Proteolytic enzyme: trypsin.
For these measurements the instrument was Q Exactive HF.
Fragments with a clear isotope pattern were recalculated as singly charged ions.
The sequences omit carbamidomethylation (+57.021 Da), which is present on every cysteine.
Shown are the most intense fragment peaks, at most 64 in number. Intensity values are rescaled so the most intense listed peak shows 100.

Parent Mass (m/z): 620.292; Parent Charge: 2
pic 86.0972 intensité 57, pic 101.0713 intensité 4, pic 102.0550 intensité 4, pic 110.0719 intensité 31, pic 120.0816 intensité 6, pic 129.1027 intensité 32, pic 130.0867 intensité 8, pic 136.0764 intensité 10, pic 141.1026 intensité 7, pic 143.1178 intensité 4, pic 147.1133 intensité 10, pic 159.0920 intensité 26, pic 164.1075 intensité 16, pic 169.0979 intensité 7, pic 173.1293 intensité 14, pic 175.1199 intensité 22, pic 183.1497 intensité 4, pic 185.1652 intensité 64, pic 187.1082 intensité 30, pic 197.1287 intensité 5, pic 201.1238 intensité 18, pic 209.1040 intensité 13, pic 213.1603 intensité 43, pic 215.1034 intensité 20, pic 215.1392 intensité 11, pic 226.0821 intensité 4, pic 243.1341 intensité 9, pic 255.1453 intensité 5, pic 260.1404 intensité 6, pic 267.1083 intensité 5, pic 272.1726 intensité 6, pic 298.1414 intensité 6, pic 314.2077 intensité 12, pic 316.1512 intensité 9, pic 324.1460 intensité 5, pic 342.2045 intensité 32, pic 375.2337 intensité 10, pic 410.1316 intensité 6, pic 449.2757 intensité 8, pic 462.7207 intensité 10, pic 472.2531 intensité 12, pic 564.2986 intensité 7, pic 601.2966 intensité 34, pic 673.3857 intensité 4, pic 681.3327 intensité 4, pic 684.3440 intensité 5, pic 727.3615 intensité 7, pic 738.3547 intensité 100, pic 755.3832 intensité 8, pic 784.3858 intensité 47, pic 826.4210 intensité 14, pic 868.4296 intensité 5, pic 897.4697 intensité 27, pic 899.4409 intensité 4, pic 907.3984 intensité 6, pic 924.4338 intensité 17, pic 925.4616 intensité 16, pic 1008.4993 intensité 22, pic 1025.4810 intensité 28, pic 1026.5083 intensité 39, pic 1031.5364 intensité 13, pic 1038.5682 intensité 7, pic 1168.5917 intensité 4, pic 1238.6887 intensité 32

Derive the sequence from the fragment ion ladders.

The neutral mass is 1238.569 Da for the 2+ precursor at m/z 620.292.

We read the y series from the C-terminus, starting from water plus a proton (19.018):
y1 175.1199: +156.1021 = R
y2 272.1726: +97.0527 = P
y4 472.2531: +200.0805 = a gap (could be A + E, in either order)
y5 601.2966: +129.0435 = E
y6 738.3547: +137.0581 = H
y7 924.4338: +186.0791 = W
y8 1025.4810: +101.0472 = T
Between the last y ion and the whole peptide (MH+): 214.10 = a gap (could be D + V, in either order)

We read the b series from the N-terminus, starting from a proton (1.007):
b2 215.1034: +214.0961 = a gap (could be D + V, in either order)
b3 316.1512: +101.0478 = T

So far the sequence reads [214.0961 Da]TWHE[200.0805 Da]PR, with masses in place of the unread parts.

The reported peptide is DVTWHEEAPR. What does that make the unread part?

214.0961 Da is DV, whose residues add up to 214.095.
200.0805 Da is EA, whose residues add up to 200.080.
Total: 1238.568 Da calculated, 1238.569 Da from the precursor.

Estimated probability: 99%
Peak labels: 175.12 = y1 | 272.17 = y2 | 472.25 = y4 | 601.30 = y5 | 738.35 = y6 | 924.43 = y7 | 462.72 = y7++ | 1025.48 = y8 | 215.10 = b2 | 316.15 = b3 | 255.15 = y2-NH3 | 298.14 = b3-H2O | 187.11 = a2 | 102.06 = imm(E) | 110.07 = imm(H) | 159.09 = imm(W)